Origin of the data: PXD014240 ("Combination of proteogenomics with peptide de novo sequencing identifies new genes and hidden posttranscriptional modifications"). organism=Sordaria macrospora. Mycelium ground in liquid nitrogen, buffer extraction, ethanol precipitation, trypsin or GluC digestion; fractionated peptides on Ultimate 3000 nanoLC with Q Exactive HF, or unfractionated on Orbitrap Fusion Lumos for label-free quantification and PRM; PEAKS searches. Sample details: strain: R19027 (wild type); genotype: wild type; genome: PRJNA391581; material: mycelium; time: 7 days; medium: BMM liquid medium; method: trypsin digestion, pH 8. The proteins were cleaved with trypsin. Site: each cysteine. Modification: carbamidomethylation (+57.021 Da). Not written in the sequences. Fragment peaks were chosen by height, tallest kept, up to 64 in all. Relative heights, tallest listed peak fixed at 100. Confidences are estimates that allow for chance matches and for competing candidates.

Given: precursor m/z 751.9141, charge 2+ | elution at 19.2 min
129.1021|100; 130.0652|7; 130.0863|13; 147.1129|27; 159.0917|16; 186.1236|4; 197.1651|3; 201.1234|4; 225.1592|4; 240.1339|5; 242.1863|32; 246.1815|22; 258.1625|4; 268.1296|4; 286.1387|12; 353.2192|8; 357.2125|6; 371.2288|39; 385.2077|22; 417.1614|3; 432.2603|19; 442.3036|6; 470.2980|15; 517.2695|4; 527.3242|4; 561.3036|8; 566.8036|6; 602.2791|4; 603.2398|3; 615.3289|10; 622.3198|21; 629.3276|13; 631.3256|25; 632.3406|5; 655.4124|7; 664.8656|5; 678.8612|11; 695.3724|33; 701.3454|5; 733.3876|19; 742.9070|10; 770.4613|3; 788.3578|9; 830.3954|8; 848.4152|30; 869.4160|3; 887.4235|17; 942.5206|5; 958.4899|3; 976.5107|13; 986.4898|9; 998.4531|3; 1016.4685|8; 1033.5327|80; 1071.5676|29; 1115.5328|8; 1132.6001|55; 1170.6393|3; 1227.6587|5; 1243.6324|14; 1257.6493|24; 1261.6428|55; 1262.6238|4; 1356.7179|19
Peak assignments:
  129.10 y1-H2O
  130.09 y1-NH3
  147.11 y1
  159.09 W immonium
  186.12 internal GK
  225.16 b2-NH3
  242.19 b2
  246.18 y2
  268.13 internal EVG-H2O
  286.14 internal EVG
  353.22 b3-H2O
  357.21 internal KEV
  371.23 b3
  417.16 internal DTAE
  432.26 y3
  442.30 a4
  470.30 b4
  517.27 y9++
  527.32 b5
  561.30 y4
  566.80 y10++
  622.32 y11-H2O++
  629.33 b11++
  631.33 y11++
  632.34 y5
  655.41 b6
  678.86 b12++
  695.37 y12++
  733.39 y6
  742.91 p-H2O++
  848.42 y7
  942.52 b9
  976.51 y8
  1033.53 y9
  1071.57 b10
  1132.60 y10
  1243.63 y11-H2O
  1257.65 b11
  1261.64 y11
  1356.72 b12
Hits:
* LKEVGKDTAEWVK (0.99)
Formula: C68H111N17O21; Error: -0.3 ppm; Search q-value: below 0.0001; Protein match: ABM domain-containing protein (SMACR_08212, A0A8S8ZF44); Residues the ladder does not order: none